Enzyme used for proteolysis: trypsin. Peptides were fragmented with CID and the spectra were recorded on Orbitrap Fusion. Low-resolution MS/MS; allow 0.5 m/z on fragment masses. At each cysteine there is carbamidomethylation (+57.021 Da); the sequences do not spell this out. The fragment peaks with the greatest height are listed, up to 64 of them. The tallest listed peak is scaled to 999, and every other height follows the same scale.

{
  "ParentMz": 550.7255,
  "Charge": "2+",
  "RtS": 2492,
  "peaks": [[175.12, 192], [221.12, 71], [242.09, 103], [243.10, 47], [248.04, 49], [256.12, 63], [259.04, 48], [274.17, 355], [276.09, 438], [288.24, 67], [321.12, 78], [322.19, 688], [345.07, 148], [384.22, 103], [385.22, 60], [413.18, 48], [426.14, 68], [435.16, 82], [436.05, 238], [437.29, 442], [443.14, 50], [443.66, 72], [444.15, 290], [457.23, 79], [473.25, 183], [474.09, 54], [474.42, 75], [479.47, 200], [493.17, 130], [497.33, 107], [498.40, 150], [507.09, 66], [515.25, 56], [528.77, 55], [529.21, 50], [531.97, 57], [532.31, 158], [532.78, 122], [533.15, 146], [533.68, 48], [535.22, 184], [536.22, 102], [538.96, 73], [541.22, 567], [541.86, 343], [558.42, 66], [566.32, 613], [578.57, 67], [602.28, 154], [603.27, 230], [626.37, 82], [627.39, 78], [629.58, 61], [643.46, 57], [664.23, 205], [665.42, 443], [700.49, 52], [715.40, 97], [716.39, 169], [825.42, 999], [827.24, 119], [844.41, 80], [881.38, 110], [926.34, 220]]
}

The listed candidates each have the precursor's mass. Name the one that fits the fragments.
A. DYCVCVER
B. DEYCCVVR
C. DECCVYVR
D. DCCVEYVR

Option D. Matching the b and y ions to the spectrum gives 3 for A, 6 for B, 8 for C and 14 for D.

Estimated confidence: 0.99
Annotation:
| m/z | ion |
|---|---|
| 175.12 | y1 |
| 248.04 | a2 |
| 256.12 | y2-H2O |
| 274.17 | y2 |
| 276.09 | b2 |
| 413.18 | y6++ |
| 436.05 | b3 |
| 437.29 | y3 |
| 493.17 | y7++ |
| 535.22 | b4 |
| 541.86 | p-H2O++ |
| 566.32 | y4 |
| 664.23 | b5 |
| 665.42 | y5 |
| 825.42 | y6 |
| 827.24 | b6 |
| 926.34 | b7 |